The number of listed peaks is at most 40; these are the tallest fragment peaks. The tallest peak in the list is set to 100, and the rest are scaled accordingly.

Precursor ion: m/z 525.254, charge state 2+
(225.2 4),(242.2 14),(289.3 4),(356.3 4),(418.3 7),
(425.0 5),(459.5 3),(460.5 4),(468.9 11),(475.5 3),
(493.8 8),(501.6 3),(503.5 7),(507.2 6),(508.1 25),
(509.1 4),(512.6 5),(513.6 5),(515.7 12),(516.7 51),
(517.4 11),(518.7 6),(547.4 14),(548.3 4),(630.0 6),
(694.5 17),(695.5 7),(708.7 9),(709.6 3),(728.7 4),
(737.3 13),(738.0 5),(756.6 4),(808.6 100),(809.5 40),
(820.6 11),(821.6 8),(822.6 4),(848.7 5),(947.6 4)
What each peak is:
y2: 289.3
y3: 418.3
y4: 547.4
y5: 694.5
y6: 808.6
y7 2+: 468.9
b2: 242.2
b3: 356.3
b4: 503.5
b2-NH3: 225.2
prec-H2O 2+: 516.7
y4 13C: 548.3
y5 13C: 695.5
y6 13C: 809.5
Plausible peptides:
1. LQNFEENR (99%)
PTMs: none
Molecular formula: C44H68N14O16
Calculated mass: 1048.4938 Da
Bonds covered: 6 of 7
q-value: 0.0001
Observed mass: 1048.493 Da

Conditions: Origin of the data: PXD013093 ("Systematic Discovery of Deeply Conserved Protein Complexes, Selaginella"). The sample was sourced from Selaginella moellendorffii. Sample conditions: run type: fraction series; material: green tissue; extract: native protein extract, size exclusion chromatography; fraction: SEC fraction 20. Cleaved with trypsin. Data acquired on Orbitrap Fusion Lumos. MS2 resolution: low (0.5 m/z tolerance).